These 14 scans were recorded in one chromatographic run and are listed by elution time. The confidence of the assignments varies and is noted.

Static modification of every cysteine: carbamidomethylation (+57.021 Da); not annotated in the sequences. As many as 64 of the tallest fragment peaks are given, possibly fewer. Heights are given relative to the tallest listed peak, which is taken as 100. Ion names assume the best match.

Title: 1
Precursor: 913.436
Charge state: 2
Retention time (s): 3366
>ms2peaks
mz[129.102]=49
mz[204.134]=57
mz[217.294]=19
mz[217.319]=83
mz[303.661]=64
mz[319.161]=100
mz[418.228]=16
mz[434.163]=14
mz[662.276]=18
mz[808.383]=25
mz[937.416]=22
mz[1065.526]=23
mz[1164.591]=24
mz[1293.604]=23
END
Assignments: y2 (204.134); y3 (319.161); y4 (418.228); y8 (808.383); y9 (937.416); y10 (1065.526); y11 (1164.591); b4 (434.163); b6 (662.276); y1-H2O (129.102)
Top candidate: FDGNVEVKEGGFEVN[+0.9840]GK, probability 0.99
Bond coverage: 8 of 16 | Source protein: Glyceraldehyde-3-phosphate dehydrogenase (gapC, Q8DVV3) | Neutral mass: 1824.857 Da

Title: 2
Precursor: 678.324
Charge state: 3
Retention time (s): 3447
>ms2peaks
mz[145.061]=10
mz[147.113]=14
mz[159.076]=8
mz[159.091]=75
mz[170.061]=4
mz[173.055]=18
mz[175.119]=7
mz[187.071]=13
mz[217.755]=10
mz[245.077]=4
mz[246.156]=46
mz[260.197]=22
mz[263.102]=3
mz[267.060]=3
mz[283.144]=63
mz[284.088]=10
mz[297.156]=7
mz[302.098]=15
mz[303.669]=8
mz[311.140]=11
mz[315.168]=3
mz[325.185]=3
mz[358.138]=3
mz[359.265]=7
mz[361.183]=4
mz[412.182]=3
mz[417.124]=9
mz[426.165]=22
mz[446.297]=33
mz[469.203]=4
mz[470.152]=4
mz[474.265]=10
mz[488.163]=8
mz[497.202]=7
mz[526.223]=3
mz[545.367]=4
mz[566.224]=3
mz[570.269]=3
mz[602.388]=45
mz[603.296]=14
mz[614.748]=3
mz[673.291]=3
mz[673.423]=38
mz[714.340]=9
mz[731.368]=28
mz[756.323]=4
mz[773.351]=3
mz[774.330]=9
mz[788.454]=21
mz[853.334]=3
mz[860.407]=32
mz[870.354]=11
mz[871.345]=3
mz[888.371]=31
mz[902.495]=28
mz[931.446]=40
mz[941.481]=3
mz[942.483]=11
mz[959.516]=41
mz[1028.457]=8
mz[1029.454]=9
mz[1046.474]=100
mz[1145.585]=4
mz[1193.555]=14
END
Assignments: y1 (147.113); y2 (260.197); y3 (359.265); y4 (446.297); y5 (545.367); y6 (602.388); y7 (673.423); y8 (788.454); y9 (902.495); y10 (959.516); y11 (1145.585); b2 (173.055); b3 (302.098); b4 (417.124); b5 (488.163); b8 (774.330); b9 (888.371); y10-NH3 (942.483); b3-H2O (284.088); b5-H2O (470.152); b8-H2O (756.323); b9-H2O (870.354); b9-NH3 (871.345); b12-NH3²⁺ (614.748); a2 (145.061); int(GT) (159.076); int(GE) (187.071); int(ED) (245.077); int(DAK) (315.168); int(GNDA) (358.138); immonium W (159.091)
Top candidate: N[+0.9840]GEDAKGTNWGNDAGVSVLK, probability 0.98
Bond coverage: 16 of 19 | Source protein: Maltose/maltodextrin ABC transporter, sugar-binding protein MalX (malX, Q8DT28) | Neutral mass: 2031.950 Da

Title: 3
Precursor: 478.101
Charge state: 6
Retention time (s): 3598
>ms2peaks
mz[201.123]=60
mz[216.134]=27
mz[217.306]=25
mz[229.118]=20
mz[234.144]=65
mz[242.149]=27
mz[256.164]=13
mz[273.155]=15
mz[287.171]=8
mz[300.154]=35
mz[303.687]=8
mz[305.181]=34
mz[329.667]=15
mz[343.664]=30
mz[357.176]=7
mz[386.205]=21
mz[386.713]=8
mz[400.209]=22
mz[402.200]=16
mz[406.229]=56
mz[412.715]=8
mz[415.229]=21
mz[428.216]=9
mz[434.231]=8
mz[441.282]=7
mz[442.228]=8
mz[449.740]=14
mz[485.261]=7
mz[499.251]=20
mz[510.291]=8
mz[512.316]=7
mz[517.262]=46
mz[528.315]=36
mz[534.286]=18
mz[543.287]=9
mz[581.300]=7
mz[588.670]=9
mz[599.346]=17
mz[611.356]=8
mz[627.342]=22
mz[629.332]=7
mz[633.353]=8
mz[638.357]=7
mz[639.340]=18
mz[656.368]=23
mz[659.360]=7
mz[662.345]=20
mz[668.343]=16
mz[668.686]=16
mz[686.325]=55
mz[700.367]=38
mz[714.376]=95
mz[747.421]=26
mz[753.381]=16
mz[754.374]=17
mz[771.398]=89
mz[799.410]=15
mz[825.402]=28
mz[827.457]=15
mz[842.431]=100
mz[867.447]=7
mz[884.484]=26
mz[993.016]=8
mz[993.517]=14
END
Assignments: y2 (234.144); y3 (305.181); y4 (406.229); y5 (534.286); y6 (633.353); y17³⁺ (588.670); b3 (287.171); b4 (402.200); b6 (686.325); b6²⁺ (343.664); b7 (799.410); b7²⁺ (400.209); b8²⁺ (449.740); b9²⁺ (485.261); b16²⁺ (867.447); b19³⁺ (668.343); y2-H2O (216.134); y5-NH3 (517.262); b19-H2O²⁺ (993.016); b19-NH3²⁺ (993.517); int(VAE) (300.154)
Top candidate: ASKDFHIVAETGIHARPATLLVQTASK as its M+2 isotope, probability 0.99
Bond coverage: 14 of 26 | Source protein: Phosphocarrier protein HPr (ptsH, P45596) | Neutral mass: 2862.562 Da (M+2 peak)

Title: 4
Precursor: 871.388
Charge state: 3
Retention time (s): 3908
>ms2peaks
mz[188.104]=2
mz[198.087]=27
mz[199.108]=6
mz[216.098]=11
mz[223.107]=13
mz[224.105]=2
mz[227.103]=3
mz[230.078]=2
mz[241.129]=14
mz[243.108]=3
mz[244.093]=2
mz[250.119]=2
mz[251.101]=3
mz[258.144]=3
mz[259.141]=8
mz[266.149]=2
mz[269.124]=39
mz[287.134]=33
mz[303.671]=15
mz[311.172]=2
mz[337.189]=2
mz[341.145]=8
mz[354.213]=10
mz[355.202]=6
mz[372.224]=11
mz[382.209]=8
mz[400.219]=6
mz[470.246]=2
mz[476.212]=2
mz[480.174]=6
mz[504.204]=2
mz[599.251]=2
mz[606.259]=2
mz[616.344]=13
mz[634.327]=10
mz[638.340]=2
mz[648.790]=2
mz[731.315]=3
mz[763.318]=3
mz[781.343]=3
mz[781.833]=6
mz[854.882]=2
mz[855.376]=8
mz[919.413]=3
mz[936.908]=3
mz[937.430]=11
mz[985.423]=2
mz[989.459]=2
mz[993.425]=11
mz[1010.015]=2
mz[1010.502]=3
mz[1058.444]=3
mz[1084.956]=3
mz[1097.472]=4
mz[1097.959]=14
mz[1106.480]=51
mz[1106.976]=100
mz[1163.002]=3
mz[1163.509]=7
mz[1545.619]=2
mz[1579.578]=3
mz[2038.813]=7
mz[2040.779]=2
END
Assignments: y5 (634.327); y8 (937.430); y14²⁺ (781.343); y15²⁺ (854.882); y17²⁺ (993.425); y19²⁺ (1106.480); y20²⁺ (1163.002); b3 (216.098); b4 (287.134); b5 (400.219); y8-H2O (919.413); y19-H2O²⁺ (1097.472); y19-NH3²⁺ (1097.959); b3-H2O (198.087); b4-H2O (269.124); b5-H2O (382.209); a3 (188.104); a4 (259.141); a5 (372.224); int(PE-CO) (199.108); int(YS-CO) (223.107); int(PE) (227.103); int(EN) (244.093); int(YS) (251.101); int(PEN) (341.145); y19²⁺ M+1 (1106.976); y20²⁺ M+1 (1163.509)
Top candidate: GGTAIPENYFTTGYSDTSDTSRDR as its M+1 isotope, probability 0.80; else GGTAIPEN[+0.9840]YFTTGYSDTSDTSRDR, probability 0.10
Neutral mass: 2611.142 Da (M+1 peak)

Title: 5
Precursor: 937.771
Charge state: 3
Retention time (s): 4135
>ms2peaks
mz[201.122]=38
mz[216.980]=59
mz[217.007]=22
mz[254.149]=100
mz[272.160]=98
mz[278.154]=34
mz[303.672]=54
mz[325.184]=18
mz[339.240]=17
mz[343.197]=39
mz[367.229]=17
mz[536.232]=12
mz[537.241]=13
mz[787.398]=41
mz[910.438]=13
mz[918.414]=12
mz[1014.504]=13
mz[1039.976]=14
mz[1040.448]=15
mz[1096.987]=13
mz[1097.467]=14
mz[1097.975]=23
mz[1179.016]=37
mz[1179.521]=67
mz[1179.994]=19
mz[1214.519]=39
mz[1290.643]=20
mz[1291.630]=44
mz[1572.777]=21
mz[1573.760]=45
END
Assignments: y2 (278.154); y4 (536.232); y10 (1291.630); y13 (1573.760); y13²⁺ (787.398); y18²⁺ (1096.987); b3 (272.160); b3-H2O (254.149); b4-H2O (367.229); int(SL) (201.122); int(ASLA) (343.197)
Top candidate: LASLAYDDQCTPANPRQ[+0.9840]PYIEEMK, probability 0.45; else LASLAYDDQCTPAN[+0.9840]PRQPYIEEMK, probability 0.40
Source protein: Aldehyde-alcohol dehydrogenase (adhE, A0AAX1K2M4) | Neutral mass: 2810.291 Da

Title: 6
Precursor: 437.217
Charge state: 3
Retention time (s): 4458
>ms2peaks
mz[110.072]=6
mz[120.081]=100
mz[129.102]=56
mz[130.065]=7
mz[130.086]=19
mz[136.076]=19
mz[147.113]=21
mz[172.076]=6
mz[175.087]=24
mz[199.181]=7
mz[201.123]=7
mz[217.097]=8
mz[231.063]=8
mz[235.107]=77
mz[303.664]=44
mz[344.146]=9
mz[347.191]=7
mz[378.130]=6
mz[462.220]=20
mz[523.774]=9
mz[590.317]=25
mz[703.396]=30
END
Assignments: y1 (147.113); y3 (347.191); y4 (462.220); y5 (590.317); y6 (703.396); y9²⁺ (523.774); b3 (378.130); y1-H2O (129.102); y1-NH3 (130.086); a2 (235.107); int(DD) (231.063); int(DDI) (344.146); immonium F (120.081)
Top candidate: DFDDIIKDAEK as its M+1 isotope, probability 0.99
Bond coverage: 7 of 10 | Source protein: Phosphoserine aminotransferase (serC, Q8DSV3) | Neutral mass: 1308.629 Da (M+1 peak)

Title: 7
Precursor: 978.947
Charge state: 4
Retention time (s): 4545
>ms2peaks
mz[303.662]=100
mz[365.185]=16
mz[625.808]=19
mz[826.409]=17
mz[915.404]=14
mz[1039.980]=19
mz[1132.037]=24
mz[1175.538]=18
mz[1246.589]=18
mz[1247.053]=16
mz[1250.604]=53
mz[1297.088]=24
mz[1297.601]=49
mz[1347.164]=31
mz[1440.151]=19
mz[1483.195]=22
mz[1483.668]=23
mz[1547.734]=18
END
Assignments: y3 (365.185); y5²⁺ (303.662); y7 (826.409); y11 (1250.604); y11²⁺ (625.808); y18²⁺ (1039.980); y20²⁺ (1132.037); y22²⁺ (1246.589); y23²⁺ (1297.088); y27²⁺ (1483.195); y28²⁺ (1547.734); y23²⁺ M+1 (1297.601)
Top candidate: AVGTSDSEAESGEVTNDALSEGDRFHPNNVGYQIMSK as its M+1 isotope, probability 0.65; else AVGTSDSEAESGEVTN[+0.9840]DALSEGDRFHPNNVGYQIMSK, probability 0.25
Source protein: SGNH/GDSL hydrolase family protein (IGS65_005030, A0AAX1K0R3) | Neutral mass: 3911.759 Da (M+1 peak)

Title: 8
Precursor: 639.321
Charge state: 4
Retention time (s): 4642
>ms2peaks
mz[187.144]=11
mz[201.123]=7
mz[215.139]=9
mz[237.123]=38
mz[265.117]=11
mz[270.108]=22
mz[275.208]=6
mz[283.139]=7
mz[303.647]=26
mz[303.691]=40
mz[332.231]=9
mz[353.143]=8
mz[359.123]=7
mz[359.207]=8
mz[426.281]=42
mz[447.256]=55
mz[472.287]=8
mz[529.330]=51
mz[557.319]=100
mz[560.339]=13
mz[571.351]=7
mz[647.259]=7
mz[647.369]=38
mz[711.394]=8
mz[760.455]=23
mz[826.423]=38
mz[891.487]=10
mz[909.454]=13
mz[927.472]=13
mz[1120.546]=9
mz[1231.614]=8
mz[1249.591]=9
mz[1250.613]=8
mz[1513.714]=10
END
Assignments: y2 (275.208); y3 (332.231); y4 (447.256); y5 (560.339); y6 (647.369); y7 (760.455); y8 (891.487); y10 (1120.546); y11 (1249.591); y13 (1513.714); b4 (426.281); b5 (557.319); b7 (711.394); b8 (826.423); b9 (927.472); y11-H2O (1231.614); b9-H2O (909.454); a5 (529.330); int(TI-CO) (187.144); int(LS) (201.123); int(TI) (215.139); int(TY-CO) (237.123); int(TY) (265.117); int(PGD) (270.108)
Top candidate: RVIGMPGDTITYENDMLSIN[+0.9840]GKK as its M+1 isotope, probability 0.90
Bond coverage: 15 of 22 | Neutral mass: 2553.255 Da (M+1 peak)

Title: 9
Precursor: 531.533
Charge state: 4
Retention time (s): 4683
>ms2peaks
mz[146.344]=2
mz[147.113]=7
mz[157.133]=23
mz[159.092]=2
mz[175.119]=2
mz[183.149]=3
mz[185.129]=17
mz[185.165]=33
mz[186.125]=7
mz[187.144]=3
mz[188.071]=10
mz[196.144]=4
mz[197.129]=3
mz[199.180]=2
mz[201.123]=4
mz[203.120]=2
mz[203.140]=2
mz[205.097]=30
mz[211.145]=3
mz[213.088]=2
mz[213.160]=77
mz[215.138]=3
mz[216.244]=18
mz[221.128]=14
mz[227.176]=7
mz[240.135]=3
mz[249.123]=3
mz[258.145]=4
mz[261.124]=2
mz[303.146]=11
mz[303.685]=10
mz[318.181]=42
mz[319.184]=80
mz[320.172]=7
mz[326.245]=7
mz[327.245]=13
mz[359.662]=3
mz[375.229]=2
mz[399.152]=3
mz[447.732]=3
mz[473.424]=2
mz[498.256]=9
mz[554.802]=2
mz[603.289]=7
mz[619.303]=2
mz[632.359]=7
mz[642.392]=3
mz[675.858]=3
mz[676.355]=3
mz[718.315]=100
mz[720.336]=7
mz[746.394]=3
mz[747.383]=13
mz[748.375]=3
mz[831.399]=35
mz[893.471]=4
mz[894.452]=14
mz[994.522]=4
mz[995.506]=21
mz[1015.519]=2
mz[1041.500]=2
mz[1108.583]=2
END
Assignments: y1 (147.113); y5 (632.359); y6 (747.383); y7 (894.452); y7²⁺ (447.732); y8 (995.506); y8²⁺ (498.256); y9 (1108.583); y9²⁺ (554.802); b2 (320.172); b5 (603.289); b6 (718.315); b6²⁺ (359.662); b7 (831.399); b9 (1015.519); y2-H2O (258.145); y16-H2O²⁺ (893.471); b2-NH3 (303.146); int(PDAD) (399.152)
Top candidate: YRPDADILALTFDEKVQ[+0.9840]K, probability 0.98
Bond coverage: 10 of 17 | Source protein: Pyruvate kinase (pyk, A0AAX1K3G1) | Neutral mass: 2122.103 Da

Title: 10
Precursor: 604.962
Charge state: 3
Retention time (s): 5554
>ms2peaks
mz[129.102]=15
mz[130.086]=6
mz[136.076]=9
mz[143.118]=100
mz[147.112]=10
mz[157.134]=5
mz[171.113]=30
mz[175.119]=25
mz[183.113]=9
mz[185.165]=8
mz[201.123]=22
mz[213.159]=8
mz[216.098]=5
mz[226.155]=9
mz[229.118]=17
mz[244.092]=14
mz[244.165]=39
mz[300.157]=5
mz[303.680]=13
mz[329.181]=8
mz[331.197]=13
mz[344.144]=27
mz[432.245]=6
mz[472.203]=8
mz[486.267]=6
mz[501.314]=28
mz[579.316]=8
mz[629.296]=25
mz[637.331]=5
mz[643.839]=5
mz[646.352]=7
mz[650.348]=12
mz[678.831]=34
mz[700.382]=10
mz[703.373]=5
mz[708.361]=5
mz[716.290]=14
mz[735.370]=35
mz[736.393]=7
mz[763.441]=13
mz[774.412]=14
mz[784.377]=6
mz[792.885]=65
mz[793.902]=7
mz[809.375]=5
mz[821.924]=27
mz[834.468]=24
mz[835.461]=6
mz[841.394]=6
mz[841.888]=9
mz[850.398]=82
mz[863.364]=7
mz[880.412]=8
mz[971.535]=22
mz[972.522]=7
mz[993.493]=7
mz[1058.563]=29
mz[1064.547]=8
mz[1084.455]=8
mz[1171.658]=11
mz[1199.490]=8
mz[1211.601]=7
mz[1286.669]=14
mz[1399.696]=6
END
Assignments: y1 (175.119); y4 (501.314); y6 (703.373); y7 (774.412); y11²⁺ (629.296); y12²⁺ (678.831); y13²⁺ (735.370); y14²⁺ (792.885); y15²⁺ (850.398); b2 (229.118); b3 (344.144); y5-NH3²⁺ (300.157); y14-NH3²⁺ (784.377); y15-H2O²⁺ (841.394); y15-NH3²⁺ (841.888); a2 (201.123)
Top candidate: IDDLVANFEASDNIVR plus a sodium ion in place of a proton (+21.982 Da), site not determined, probability 0.90
Source protein: D-3-phosphoglycerate dehydrogenase (IGS65_000500, A0AAX1K2S6) | Neutral mass: 1811.864 Da

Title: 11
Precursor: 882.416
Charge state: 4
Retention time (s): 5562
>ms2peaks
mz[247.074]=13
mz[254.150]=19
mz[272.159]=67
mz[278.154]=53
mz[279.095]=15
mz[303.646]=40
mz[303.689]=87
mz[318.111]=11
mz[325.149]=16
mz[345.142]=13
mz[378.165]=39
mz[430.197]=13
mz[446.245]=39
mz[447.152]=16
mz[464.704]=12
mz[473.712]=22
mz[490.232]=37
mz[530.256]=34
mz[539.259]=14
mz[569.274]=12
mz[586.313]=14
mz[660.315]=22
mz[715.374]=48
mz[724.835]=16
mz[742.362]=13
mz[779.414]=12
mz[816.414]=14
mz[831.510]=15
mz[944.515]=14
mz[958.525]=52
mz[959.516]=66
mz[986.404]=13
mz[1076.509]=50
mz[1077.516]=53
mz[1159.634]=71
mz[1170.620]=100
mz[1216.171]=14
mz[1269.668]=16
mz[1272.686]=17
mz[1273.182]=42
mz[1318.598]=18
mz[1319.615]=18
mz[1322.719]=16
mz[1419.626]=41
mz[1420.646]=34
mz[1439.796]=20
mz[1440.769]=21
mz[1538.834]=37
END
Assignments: y6 (742.362); y12 (1318.598); y13 (1419.626); b10 (1077.516); b10²⁺ (539.259); b12 (1319.615); b12²⁺ (660.315); b13²⁺ (724.835); b8-H2O²⁺ (430.197); b9-H2O²⁺ (473.712); b10-H2O²⁺ (530.256)
Top candidate: TQSHHANTSLLEELTEN[+0.9840]TVTGGTMMVNHCLAK as its M+1 isotope, probability 0.40; else TQSHHANTSLLEELTENTVTGGTMMVNHCLAK as its M+2 isotope, probability 0.15
Neutral mass: 3525.635 Da (M+1 peak)

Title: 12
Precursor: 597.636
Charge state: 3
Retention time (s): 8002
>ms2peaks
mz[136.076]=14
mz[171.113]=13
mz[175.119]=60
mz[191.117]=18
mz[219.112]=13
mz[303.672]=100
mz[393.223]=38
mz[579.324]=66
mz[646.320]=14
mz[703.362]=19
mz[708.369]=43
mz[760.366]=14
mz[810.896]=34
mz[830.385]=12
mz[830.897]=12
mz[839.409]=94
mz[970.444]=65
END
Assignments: y1 (175.119); y3 (393.223); y5 (579.324); y6 (708.369); y11²⁺ (646.320); y13²⁺ (760.366); y14²⁺ (810.896); y15²⁺ (839.409); b2 (171.113); b9 (970.444); y15-NH3²⁺ (830.897); int(FA-CO) (191.117); int(FA) (219.112)
Top candidate: LGTDLVFSDIESVFAR and a sodium ion in place of a proton (+21.982 Da), position not fixed by the fragments, probability 0.90
Source protein: Phenylalanine--tRNA ligase beta subunit (pheT, Q8CWX2) | Neutral mass: 1789.886 Da

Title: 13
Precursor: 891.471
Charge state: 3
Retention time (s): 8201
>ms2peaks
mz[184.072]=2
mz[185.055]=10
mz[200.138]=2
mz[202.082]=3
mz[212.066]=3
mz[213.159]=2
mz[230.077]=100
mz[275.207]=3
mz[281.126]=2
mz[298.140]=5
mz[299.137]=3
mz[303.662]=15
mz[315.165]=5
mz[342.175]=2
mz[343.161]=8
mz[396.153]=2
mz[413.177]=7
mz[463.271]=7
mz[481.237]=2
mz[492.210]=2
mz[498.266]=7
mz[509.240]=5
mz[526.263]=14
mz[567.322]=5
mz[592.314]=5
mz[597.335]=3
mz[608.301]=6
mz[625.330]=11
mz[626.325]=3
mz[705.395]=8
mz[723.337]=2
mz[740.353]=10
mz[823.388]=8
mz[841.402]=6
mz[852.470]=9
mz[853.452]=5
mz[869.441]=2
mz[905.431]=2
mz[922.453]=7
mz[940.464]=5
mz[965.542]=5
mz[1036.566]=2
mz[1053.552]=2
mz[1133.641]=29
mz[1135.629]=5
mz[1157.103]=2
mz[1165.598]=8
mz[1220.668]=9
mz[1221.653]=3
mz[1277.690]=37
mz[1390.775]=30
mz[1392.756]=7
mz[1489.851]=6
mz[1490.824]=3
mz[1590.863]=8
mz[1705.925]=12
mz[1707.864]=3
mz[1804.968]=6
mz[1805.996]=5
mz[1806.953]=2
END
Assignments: y2 (275.207); y4 (463.271); y5 (592.314); y6 (705.395); y7 (852.470); y8 (965.542); y9 (1036.566); y10 (1133.641); y10²⁺ (567.322); y11 (1220.668); y12 (1277.690); y13 (1390.775); y14 (1489.851); y15 (1590.863); y16 (1705.925); y16²⁺ (853.452); y17 (1804.968); b2 (230.077); b3 (343.161); b17 (1707.864); y22-NH3²⁺ (1157.103); b2-H2O (212.066); b5-H2O (509.240); a2 (202.082); a3 (315.165); int(LV) (213.159); int(PSN-H2O) (281.126); int(PSN) (299.137); int(NNL) (342.175); int(PSNN) (413.177); int(PSNNL) (526.263); int(PSNNLV) (625.330)
Top candidate: N[+0.9840]NIPSNNLVDTVIGSPALFLEGMKK, probability 0.50; else NN[+0.9840]IPSNNLVDTVIGSPALFLEGMKK, probability 0.45
Source protein: Triosephosphate isomerase (tpiA, P72484) | Neutral mass: 2671.391 Da

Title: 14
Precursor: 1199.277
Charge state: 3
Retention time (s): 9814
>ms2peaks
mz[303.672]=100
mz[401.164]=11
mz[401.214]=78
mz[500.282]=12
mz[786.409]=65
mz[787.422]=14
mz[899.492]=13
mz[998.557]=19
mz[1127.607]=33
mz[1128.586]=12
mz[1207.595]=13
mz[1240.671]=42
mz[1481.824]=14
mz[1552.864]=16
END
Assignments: y3 (401.214); y4 (500.282); y7 (786.409); y8 (899.492); y9 (998.557); y10 (1127.607); y11 (1240.671); y13 (1481.824); y14 (1552.864)
Top candidate: GSVDSVQYPTYDAKFEAAIAQIIEVLGQTVPER as its M+1 isotope, probability 0.55; else GSVDSVQ[+0.9840]YPTYDAKFEAAIAQIIEVLGQTVPER, probability 0.35
Source protein: Ferrous iron transport protein B (feoB, Q8DVC3) | Neutral mass: 3594.809 Da (M+1 peak)

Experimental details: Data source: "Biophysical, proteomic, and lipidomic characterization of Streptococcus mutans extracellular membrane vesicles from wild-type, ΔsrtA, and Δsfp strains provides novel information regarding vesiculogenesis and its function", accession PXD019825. The material is from Streptococcus mutans serotype C. Sample conditions: material: cytoplasmic membrane; medium: Terleckyj defined medium; genotype: wild type. The protein sample was treated with trypsin for digestion. Instrument of acquisition: Q Exactive HF.